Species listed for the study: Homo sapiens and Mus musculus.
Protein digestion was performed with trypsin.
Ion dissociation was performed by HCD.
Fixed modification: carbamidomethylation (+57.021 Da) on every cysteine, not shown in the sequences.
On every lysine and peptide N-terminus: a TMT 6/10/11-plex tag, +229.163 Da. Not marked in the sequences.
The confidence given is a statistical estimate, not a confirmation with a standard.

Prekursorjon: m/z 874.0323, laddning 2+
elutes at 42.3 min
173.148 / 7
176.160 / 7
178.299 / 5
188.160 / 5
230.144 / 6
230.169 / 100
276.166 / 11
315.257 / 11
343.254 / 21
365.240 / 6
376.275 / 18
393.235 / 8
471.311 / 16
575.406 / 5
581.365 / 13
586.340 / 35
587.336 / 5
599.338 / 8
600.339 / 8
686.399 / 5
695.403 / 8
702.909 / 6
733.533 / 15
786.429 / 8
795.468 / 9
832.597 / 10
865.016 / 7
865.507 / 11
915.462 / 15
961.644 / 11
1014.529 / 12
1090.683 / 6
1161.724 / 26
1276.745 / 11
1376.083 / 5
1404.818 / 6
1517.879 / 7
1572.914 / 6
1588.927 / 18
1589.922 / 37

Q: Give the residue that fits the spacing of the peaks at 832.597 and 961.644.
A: The step is 129.047; glutamate (E) has residue mass 129.043 and matches it.

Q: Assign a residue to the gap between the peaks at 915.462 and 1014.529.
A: A residue mass of 99.068, that of valine (V), matches the observed gap of 99.067.

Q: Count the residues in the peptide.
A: Peptide length = 9 residues.

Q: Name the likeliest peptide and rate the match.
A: LQDAEEVKK, 0.99

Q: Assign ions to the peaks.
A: 230.169 (tag ion), 315.257 (a1), 343.254 (b1), 376.275 (y1), 471.311 (b2), 581.365 (y6++), 586.340 (b3), 686.399 (b8++), 702.909 (y8++), 733.533 (y2), 832.597 (y3), 915.462 (b6), 961.644 (y4), 1014.529 (b7), 1090.683 (y5), 1161.724 (y6), 1276.745 (y7), 1404.818 (y8)

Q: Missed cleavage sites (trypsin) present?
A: No cut occurred after K8, so the count is 1.

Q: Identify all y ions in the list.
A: y1, y2, y3, y4, y5, y6, y7 and y8.